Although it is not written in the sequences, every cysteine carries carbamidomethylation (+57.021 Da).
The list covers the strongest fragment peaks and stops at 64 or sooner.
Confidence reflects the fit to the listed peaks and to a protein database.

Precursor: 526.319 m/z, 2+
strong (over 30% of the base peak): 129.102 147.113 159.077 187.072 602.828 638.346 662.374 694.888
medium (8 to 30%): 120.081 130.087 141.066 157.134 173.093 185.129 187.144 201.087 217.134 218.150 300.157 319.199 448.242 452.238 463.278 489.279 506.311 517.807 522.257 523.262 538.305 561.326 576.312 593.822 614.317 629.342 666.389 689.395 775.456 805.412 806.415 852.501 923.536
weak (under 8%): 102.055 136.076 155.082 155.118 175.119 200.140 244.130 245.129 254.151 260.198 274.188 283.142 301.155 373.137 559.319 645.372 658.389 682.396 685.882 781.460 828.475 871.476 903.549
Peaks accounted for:
120.08  F immonium
129.10  y1-H2O
130.09  y1-NH3
147.11  y1
200.14  b2
254.15  b3-NH3
260.20  y2
517.81  precursor-NH3(2+)
645.37  b6
682.40  y5
781.46  y6
852.50  y7
923.54  y8
Potential peptides:
1. KAAVQFFLK, 0.99
Mods: none | Elemental formula: C52H82N12O11 | Bonds covered: 7 of 8 | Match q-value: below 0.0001
Probably mixed in: DALAEGDKITLETAK [z=3] - b2 187.07, y2 218.15, b3 300.16, y3 319.20, y4 448.24, y5 561.33, y6 662.37, y7 775.46, y8 903.55

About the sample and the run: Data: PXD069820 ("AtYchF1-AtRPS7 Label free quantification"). The sample derives from Arabidopsis thaliana. Experimental condition: material: whole seedlings; time: 11 days old. Peptides were produced with trypsin as the protease. The instrument was Orbitrap Fusion Lumos, and the fragmentation method was HCD.